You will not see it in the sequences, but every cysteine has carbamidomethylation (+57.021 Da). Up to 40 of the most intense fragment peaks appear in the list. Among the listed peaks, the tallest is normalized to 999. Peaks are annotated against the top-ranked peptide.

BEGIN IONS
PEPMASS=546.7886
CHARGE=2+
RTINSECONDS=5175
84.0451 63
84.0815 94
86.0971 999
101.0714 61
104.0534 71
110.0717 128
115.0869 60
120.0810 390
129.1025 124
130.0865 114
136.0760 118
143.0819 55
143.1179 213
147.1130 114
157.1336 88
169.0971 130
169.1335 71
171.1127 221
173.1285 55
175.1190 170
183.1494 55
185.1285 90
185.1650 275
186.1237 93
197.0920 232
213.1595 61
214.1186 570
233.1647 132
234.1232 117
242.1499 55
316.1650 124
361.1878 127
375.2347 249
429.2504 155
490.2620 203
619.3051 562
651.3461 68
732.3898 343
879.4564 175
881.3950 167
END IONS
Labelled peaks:
- 175.1190: y1
- 375.2347: y3
- 490.2620: y4
- 619.3051: y5
- 732.3898: y6
- 879.4564: y7
- 214.1186: b2
- 361.1878: b3
- 197.0920: b2-NH3
- 186.1237: a2
- 84.0451: immonium E-H2O
- 86.0971: immonium L/I
- 120.0810: immonium F
Proposed peptide: VNFLEDSLR (prob. 0.99)
Elemental formula: C48H77N13O16
Calculated monoisotopic mass: 1091.5611 Da
Precursor mass error: +1.4 ppm
Cleavages seen: 6 of 8
Protein's organism: Dicentrarchus labrax
Order taken from the database: V1-N2, S7-L8

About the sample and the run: Species of origin: Dicentrarchus labrax. Sample conditions: material: liver; time: 85 days of feeding. The protease here was trypsin. Spectra from Q Exactive.